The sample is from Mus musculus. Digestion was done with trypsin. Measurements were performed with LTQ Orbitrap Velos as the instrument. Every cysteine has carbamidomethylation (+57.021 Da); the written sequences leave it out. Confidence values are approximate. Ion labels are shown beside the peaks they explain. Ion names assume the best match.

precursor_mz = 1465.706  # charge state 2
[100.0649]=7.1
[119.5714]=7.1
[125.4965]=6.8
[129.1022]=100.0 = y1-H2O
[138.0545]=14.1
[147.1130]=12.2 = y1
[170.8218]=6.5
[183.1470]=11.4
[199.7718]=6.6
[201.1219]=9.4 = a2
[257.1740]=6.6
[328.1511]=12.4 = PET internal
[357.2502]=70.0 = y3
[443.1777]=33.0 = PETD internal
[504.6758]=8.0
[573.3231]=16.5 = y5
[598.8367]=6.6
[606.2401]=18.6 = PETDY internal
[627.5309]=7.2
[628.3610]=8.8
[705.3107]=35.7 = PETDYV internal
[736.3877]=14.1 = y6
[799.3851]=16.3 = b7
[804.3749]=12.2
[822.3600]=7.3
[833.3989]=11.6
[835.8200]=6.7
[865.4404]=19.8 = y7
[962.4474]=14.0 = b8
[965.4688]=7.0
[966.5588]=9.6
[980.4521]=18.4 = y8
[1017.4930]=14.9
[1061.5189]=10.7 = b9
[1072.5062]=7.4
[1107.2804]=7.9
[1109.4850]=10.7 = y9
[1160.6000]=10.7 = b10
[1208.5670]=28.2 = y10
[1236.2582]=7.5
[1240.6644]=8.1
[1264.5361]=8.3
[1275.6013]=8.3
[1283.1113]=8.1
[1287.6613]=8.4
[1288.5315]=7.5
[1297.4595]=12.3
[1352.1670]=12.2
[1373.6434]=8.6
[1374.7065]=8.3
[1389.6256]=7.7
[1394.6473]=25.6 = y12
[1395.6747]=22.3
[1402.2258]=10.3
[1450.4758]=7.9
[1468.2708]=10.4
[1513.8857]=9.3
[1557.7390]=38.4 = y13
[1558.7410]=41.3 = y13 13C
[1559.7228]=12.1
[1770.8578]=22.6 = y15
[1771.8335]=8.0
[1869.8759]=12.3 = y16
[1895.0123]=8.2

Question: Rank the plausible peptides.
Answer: DLKPETDYVVNVYSVVEDEYSEPLK
Probability correct: 99%

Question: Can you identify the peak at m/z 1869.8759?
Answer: m/z 1869.8759 = y16; the last 16 residues (VNVYSVVEDEYSEPLK), charge 1+.

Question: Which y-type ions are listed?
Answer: y1, y3, y5, y6, y7, y8, y9, y10, y12, y13, y15 and y16.